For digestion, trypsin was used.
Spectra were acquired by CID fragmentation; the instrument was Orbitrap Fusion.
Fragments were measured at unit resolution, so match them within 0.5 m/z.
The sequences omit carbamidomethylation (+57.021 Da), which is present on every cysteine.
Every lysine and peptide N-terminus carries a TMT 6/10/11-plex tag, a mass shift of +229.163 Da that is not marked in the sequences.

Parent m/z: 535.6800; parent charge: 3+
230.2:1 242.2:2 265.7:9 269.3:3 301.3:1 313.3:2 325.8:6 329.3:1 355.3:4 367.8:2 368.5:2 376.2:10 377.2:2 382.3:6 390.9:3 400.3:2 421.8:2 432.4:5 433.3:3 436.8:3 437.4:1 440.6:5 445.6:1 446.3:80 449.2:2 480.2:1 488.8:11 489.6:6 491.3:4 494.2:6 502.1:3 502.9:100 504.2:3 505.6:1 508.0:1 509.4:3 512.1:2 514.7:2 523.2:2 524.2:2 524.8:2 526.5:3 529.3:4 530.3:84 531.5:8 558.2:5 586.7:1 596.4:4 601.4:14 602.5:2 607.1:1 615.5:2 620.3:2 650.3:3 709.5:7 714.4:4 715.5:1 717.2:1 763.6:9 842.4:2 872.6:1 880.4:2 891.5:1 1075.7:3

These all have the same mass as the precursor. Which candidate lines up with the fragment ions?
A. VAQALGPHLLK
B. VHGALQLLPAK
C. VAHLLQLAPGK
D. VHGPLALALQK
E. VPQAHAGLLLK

VAHLLQLAPGK, option C.

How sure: 99%
Fragment assignments: {"376.2": "y(1)", "530.3": "y(3)", "265.7": "y(3)++", "601.4": "y(4)", "714.4": "y(5)", "421.8": "y(6)++", "400.3": "b(2)", "269.3": "b(3)++", "650.3": "b(4)", "325.8": "b(4)++", "763.6": "b(5)", "446.3": "b(6)++", "502.9": "b(7)++", "1075.7": "b(8)", "509.4": "a(3)", "377.2": "y(1) isotope", "531.5": "y(3) isotope", "602.5": "y(4) isotope", "715.5": "y(5) isotope"}